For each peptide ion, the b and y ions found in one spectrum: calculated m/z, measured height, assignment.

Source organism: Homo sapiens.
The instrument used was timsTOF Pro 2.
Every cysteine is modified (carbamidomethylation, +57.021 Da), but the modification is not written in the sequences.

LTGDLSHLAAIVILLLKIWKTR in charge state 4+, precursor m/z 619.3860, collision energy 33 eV
585.890;758 = y9 2+ / 590.341;686 = y4 / 691.966;896 = y11 2+ / 703.425;477 = y5 / 724.362;1000 = b7 / 831.520;726 = y6 / 944.604;974 = y7 / 979.521;588 = b10 / 1191.673;471 = b12 / 1283.856;301 = y10

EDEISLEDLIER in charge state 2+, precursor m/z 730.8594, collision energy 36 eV
304.162;325 = y2 / 374.119;442 = b3 / 417.246;561 = y3 / 487.203;421 = b4 / 530.330;346 = y4 / 574.235;412 = b5 / 645.357;355 = y5 / 687.320;27 = b6 / 774.399;636 = y6 / 816.362;104 = b7
887.483;334 = y7 / 931.389;281 = b8 / 974.515;1000 = y8 / 1044.473;84 = b9 / 1087.599;116 = y9 / 1216.642;164 = y10 / 1286.600;278 = b11

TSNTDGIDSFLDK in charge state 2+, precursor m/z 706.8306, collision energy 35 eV
262.140;423 = y2 / 303.130;502 = b3 / 375.224;609 = y3 / 404.178;191 = b4 / 519.205;437 = b5 / 522.292;521 = y4 / 576.226;763 = b6 / 609.324;502 = y5 / 689.310;312 = b7 / 724.351;1000 = y6
804.337;354 = b8 / 837.435;614 = y7 / 894.457;451 = y8 / 1009.484;917 = y9 / 1110.531;819 = y10 / 1151.521;246 = b11 / 1224.574;902 = y11 / 1266.548;405 = b12 / 1311.606;186 = y12

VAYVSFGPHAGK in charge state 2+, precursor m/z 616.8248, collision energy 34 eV
275.171;153 = y3 / 334.176;313 = b3 / 412.230;111 = y4 / 433.245;75 = b4 / 509.283;273 = y5 / 520.277;80 = b5 / 566.305;257 = y6 / 667.345;72 = b6 / 713.373;231 = y7 / 724.366;98 = b7
800.405;1000 = y8 / 899.473;436 = y9 / 958.478;8 = b9 / 1029.515;110 = b10 / 1062.537;586 = y10 / 1133.574;87 = y11

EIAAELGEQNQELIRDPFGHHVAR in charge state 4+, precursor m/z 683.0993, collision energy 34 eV
314.171;873 = b3 / 338.686;264 = y6 2+ / 385.208;345 = b4 / 460.746;1000 = y8 2+ / 514.251;446 = b5 / 596.310;505 = y10 2+ / 627.335;479 = b6 / 652.852;384 = y11 2+ / 676.364;352 = y6 / 709.394;355 = y12 2+
823.432;437 = y7 / 837.945;326 = y14 2+ / 894.966;225 = y15 2+ / 920.485;391 = y8 / 958.996;518 = y16 2+ / 1052.028;355 = y18 2+ / 1055.500;179 = b10 / 1183.559;234 = b11 / 1304.697;228 = y11 / 1425.686;62 = b13

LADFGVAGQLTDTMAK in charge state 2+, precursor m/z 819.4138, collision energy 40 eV
300.155;545 = b3 / 349.190;555 = y3 / 447.224;403 = b4 / 450.238;645 = y4 / 504.245;246 = b5 / 565.265;460 = y5 / 603.314;910 = b6 / 666.313;336 = y6 / 674.351;616 = b7 / 779.397;555 = y7
859.431;744 = b9 / 907.455;194 = y8 / 964.477;483 = y9 / 972.515;427 = b10 / 1035.514;1000 = y10 / 1134.582;450 = y11 / 1191.604;550 = y12 / 1453.699;194 = y14

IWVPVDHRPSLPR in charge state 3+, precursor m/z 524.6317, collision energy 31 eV
272.172;285 = y2 / 300.171;396 = b2 / 431.754;733 = y7 2+ / 489.267;750 = y8 2+ / 569.341;194 = y5 / 587.328;889 = y10 2+ / 636.862;1000 = y11 2+ / 729.902;602 = y12 2+ / 862.501;65 = y7 / 977.528;108 = y8
1173.649;295 = y10

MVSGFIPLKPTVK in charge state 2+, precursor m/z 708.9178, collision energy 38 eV
375.170;312 = b4 / 444.282;568 = y4 / 522.238;505 = b5 / 572.377;573 = y5 / 635.322;755 = b6 / 685.461;880 = y6 / 782.513;1000 = y7 / 895.598;349 = y8 / 1099.687;505 = y10 / 1186.719;438 = y11

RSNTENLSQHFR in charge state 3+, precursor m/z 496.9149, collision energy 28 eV
337.672;758 = y5 2+ / 358.183;456 = b3 / 394.214;934 = y6 2+ / 459.231;610 = b4 / 459.246;764 = y3 / 515.749;813 = b9 2+ / 587.305;973 = y4 / 588.274;335 = b5 / 657.813;742 = b11 2+ / 674.337;571 = y5
702.317;1000 = b6 / 787.421;583 = y6 / 815.401;483 = b7 / 901.464;439 = y7 / 902.433;461 = b8 / 1030.491;396 = b9

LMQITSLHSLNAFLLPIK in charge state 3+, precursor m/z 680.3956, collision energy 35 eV
357.250;617 = y3 / 373.190;1000 = b3 / 458.287;417 = y8 2+ / 470.334;302 = y4 / 558.345;587 = y10 2+ / 583.418;583 = y5 / 626.874;638 = y11 2+ / 683.416;387 = y12 2+ / 726.932;672 = y13 2+ / 728.884;570 = b13 2+
730.486;408 = y6 / 777.456;566 = y14 2+ / 801.523;489 = y7 / 833.998;353 = y15 2+ / 890.495;634 = b16 2+ / 898.027;400 = y16 2+ / 915.566;298 = y8 / 947.037;545 = b17 2+ / 963.548;591 = y17 2+ / 1011.529;153 = b9
1028.650;204 = y9 / 1115.682;404 = y10 / 1124.613;345 = b10 / 1252.741;115 = y11 / 1365.825;157 = y12

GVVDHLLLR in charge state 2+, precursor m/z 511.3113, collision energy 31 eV
371.193;374 = b4 / 401.287;447 = y3 / 508.251;455 = b5 / 514.371;801 = y4 / 621.336;293 = b6 / 651.430;1000 = y5 / 734.420;49 = b7 / 766.457;199 = y6 / 847.504;728 = b8 / 865.525;345 = y7

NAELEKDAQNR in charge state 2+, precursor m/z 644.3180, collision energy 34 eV
488.258;1000 = y4 / 557.257;543 = b5 / 603.284;619 = y5 / 731.379;740 = y6 / 800.378;214 = b7 / 860.422;486 = y7 / 871.416;751 = b8 / 973.506;457 = y8 / 1102.549;746 = y9

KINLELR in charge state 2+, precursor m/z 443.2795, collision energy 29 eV
242.186;270 = b2 / 288.203;252 = y2 / 356.229;143 = b3 / 417.246;283 = y3 / 530.330;148 = y4 / 598.356;177 = b5 / 644.373;1000 = y5 / 757.457;605 = y6

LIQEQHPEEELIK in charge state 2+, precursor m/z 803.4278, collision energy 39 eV
227.175;498 = b2 / 355.234;512 = b3 / 484.277;357 = b4 / 502.324;394 = y4 / 612.335;723 = b5 / 631.366;343 = y5 / 749.394;784 = b6 / 760.409;235 = y6 / 857.461;451 = y7 / 975.489;432 = b8
994.520;620 = y8 / 1104.532;544 = b9 / 1122.579;779 = y9 / 1233.575;310 = b10 / 1251.622;732 = y10 / 1346.659;258 = b11 / 1459.743;657 = b12 / 1492.764;1000 = y12